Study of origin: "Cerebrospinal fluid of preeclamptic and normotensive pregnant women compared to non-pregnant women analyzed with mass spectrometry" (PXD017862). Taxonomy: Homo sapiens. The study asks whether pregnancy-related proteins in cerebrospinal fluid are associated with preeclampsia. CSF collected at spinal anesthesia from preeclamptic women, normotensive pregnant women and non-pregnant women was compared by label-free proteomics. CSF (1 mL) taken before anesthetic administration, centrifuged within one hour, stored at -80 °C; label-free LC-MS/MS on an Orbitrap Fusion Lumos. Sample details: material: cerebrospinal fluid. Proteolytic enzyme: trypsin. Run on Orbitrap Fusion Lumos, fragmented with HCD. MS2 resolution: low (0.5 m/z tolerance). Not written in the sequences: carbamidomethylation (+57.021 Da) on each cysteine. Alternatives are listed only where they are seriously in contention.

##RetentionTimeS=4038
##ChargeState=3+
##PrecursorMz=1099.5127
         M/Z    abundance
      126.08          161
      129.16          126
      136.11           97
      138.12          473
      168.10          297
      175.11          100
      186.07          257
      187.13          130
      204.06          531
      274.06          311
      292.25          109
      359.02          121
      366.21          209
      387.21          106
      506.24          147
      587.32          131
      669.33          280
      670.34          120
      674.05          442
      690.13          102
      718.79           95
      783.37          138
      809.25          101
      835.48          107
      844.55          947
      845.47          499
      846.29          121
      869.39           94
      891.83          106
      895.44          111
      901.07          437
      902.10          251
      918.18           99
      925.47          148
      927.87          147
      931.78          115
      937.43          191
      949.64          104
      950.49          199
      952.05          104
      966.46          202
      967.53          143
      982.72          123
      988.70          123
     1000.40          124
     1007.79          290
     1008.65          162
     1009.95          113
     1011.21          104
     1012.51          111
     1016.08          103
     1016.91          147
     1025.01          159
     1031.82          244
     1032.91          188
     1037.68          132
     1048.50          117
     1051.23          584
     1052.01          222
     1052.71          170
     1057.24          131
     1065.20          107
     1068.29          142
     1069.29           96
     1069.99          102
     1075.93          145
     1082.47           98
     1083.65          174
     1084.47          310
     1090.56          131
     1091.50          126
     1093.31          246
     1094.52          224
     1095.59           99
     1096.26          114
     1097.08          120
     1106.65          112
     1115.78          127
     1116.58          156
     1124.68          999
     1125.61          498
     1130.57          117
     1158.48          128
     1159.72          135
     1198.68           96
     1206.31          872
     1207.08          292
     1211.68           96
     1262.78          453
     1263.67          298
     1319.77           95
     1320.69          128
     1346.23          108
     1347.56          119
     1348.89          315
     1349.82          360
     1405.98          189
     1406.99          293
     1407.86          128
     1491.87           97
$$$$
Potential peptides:
  VSQGLN(deam)GDLYFSNVLPEDTREDYICYAR picked at isotope +1 (more likely than not, 70%)
  VSQ(deam)GLN(deam)GDLYFSNVLPEDTREDYICYAR (less likely, 5%)
  VSQGLNGDLYFSN(deam)VLPEDTREDYICYAR picked at isotope +1 (less likely, 5%)
From protein: Neuronal cell adhesion molecule (NRCAM, Q92823) | Position in protein: 194-221 | Taxon: Homo sapiens | Precursor neutral mass: 3295.516 Da (M+1 peak)
Ion assignments (best match):
* 175.11 = y1
* 674.05 = y10++
* 901.07 = y14++
* 950.49 = y15++
* 1007.79 = y16++
* 1051.23 = y17++
* 1124.68 = y18++
* 1206.31 = y19++
* 1262.78 = y20++
* 1348.89 = y22++
* 1048.50 = b10
* 918.18 = b17++
* 1159.72 = b21-H2O++
* 844.55 = y13++ or b16-H2O++
* 1093.31 = precursor-H2O+++
* 136.11 = immonium Y